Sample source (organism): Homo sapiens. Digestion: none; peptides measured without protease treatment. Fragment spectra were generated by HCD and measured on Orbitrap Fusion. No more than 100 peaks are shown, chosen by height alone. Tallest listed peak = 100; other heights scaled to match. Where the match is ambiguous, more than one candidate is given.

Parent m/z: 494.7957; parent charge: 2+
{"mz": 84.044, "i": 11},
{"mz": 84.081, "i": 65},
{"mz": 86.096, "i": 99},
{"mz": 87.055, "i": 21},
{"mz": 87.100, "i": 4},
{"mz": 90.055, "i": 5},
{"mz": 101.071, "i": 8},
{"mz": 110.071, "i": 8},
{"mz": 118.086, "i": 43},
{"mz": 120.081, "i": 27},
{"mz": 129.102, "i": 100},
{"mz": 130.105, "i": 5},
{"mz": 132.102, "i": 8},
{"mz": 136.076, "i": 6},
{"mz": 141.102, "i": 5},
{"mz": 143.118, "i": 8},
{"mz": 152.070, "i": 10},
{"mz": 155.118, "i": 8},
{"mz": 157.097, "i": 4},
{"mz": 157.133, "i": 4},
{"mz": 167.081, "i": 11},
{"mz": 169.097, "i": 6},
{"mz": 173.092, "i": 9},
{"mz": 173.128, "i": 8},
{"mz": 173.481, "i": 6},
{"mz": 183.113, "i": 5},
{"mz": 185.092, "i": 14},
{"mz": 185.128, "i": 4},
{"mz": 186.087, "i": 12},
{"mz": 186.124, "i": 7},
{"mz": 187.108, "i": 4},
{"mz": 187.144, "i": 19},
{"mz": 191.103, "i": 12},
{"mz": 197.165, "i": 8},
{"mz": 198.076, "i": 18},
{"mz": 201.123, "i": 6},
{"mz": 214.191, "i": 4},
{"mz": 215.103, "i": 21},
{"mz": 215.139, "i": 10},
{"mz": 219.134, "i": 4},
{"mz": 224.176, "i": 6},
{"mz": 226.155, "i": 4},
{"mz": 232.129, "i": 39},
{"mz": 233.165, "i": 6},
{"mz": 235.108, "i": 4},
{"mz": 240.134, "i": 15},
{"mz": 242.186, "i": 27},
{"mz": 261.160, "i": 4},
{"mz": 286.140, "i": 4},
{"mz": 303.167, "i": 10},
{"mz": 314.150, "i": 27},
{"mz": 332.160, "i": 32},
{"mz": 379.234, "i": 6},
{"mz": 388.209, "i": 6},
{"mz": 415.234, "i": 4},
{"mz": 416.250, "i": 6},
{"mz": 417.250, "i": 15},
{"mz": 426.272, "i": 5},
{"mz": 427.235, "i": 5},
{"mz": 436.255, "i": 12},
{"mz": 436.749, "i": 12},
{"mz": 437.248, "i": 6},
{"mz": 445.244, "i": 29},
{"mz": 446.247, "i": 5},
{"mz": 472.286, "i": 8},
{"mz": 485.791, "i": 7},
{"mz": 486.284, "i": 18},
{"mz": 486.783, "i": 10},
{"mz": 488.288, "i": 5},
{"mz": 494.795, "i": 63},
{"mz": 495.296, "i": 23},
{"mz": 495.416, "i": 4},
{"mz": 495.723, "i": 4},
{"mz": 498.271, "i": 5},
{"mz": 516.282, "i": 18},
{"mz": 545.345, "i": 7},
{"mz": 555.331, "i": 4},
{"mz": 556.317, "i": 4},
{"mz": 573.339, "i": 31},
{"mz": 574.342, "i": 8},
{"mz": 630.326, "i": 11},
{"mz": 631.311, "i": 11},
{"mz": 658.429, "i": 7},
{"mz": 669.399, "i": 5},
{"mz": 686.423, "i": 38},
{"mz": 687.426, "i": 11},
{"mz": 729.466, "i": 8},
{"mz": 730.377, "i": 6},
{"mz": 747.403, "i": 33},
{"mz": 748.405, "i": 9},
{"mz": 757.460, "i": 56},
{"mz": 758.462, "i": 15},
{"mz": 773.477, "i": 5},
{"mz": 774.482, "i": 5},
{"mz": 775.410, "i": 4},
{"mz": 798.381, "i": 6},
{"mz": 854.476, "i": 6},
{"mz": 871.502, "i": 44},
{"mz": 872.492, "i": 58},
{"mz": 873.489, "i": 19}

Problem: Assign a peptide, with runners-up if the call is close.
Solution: KLPSFLANV 0.99

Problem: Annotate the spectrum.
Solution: 86.096 (imm(L/I)) | 84.081 (imm(K-NH3)) | 494.795 (parent 2+) | 757.460 (b7) | 871.502 (b8) | 118.086 (y1) | 232.129 (y2) | 686.423 (b6) | 747.403 (y7) | 332.160 (PSF internal) | 573.339 (b5) | 445.244 (LPSF internal) | 314.150 (PSF-H2O internal) | 242.186 (b2) | 120.081 (imm(F)) | 495.296 (parent 2+ isotope) | 215.103 (y2-NH3) | 87.055 (imm(N)) | 486.284 (parent-NH3 2+) | 516.282 (PSFLA internal) | 758.462 (b7 isotope) | 185.092 (PS internal) | 436.255 (b8 2+) | 186.087 (AN internal) | 167.081 (PS-H2O internal) | 687.426 (b6 isotope) | 630.326 (PSFLAN internal) | 303.167 (y3) | 486.783 (parent-NH3 2+ isotope) | 748.405 (y7 isotope) | 574.342 (b5 isotope) | 729.466 (a7) | 658.429 (a6) | 485.791 (parent-H2O 2+) | 545.345 (a5) | 730.377 (y7-NH3) | 224.176 (b2-H2O) | 233.165 (FL-CO internal) | 854.476 (b8-NH3) | 379.234 (b7 2+) | 416.250 (y4) | 446.247 (LPSF internal isotope) | 426.272 (b4) | 669.399 (b6-NH3) | 87.100 (imm(L/I) isotope) | 235.108 (SF internal) | 157.097 (PS-CO internal) | 157.133 (LA-CO internal) | 261.160 (FL internal) | 555.331 (b5-H2O) | 556.317 (b5-NH3) | 286.140 (y3-NH3) | 185.128 (LA internal) | 214.191 (a2)

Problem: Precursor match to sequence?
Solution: The theoretical value, m/z 494.7949, yields a relative error of +1.5 ppm.

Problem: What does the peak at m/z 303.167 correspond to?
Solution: m/z 303.167 is due to y3, that is, the last 3 residues (ANV), charge 1+.

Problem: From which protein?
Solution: N-acetylgalactosamine kinase (GALK2, Q01415), residues 416 to 424.

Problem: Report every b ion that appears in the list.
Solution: b2, b4, b5, b6, b7 and b8.